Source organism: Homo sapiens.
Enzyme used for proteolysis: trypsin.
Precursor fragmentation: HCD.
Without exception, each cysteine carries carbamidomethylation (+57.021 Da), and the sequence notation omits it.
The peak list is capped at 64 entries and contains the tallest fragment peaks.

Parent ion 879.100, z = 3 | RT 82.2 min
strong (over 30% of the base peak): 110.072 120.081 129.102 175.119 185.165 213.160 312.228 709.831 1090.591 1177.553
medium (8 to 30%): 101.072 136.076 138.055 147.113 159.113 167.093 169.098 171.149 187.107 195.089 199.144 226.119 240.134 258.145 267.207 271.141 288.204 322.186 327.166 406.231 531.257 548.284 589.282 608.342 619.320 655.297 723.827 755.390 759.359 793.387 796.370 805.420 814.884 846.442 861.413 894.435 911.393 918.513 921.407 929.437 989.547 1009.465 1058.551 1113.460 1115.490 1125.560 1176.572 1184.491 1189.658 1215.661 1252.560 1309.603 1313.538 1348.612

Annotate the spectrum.
175.119 y1 +R; 322.186 y2 +F; 226.119 y3++ +E; 548.284 y4 +P; 619.320 y5 +A; 805.420 y7 +SV; 918.513 y8 +L; 989.547 y9 +A; 1090.591 y10 +T; 1189.658 y11 +V; 929.437 b9; 1115.490 b10 +W; 1252.560 b11 +H; 1309.603 b12 +G; 655.297 b12++; 723.827 b13++ +H; 531.257 y4-NH3; 327.166 b7-H2O++; 814.884 b15-H2O++; 240.134 int. SVA-H2O; 258.145 int. SVA; 110.072 imm. H; 120.081 imm. F

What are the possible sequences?
AEGSVAREEWHGHVTALSVAPEFR (0.90)